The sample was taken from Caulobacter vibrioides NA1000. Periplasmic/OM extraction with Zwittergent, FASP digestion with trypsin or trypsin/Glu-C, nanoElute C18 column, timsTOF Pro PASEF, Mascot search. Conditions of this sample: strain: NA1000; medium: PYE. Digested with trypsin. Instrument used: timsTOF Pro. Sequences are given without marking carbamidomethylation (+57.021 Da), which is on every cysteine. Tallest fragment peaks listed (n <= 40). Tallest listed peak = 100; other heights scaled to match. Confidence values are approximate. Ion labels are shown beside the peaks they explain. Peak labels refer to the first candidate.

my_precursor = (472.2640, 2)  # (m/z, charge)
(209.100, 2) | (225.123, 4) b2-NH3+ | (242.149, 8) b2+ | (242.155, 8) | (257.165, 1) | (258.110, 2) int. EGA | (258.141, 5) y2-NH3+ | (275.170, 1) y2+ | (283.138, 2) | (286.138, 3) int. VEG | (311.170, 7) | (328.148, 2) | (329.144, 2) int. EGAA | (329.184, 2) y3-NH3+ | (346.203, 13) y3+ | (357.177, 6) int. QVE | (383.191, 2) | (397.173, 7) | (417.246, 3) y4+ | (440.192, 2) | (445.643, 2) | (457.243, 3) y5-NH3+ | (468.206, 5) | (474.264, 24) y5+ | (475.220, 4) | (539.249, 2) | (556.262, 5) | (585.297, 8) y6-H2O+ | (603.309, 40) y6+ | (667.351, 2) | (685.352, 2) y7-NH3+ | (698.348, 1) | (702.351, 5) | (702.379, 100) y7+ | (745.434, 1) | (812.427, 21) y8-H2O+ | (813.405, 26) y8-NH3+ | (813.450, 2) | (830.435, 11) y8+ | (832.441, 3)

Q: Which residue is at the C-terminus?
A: The residue is lysine (K).

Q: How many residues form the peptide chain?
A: It has 9 residues.

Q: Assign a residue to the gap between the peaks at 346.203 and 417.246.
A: Between the peaks lies a gap of 71.043, matching alanine (A), for which the residue mass is 71.037.

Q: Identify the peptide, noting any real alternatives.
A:
1) LQVEGAAQK - 99%

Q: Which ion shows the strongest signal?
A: Peak m/z 702.379 -> y7+: the last 7 residues (VEGAAQK), charge 1+.

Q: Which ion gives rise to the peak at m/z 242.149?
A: Ion b2+ is the peak at m/z 242.149: the first 2 residues (LQ), charge 1+.

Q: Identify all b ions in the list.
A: b2.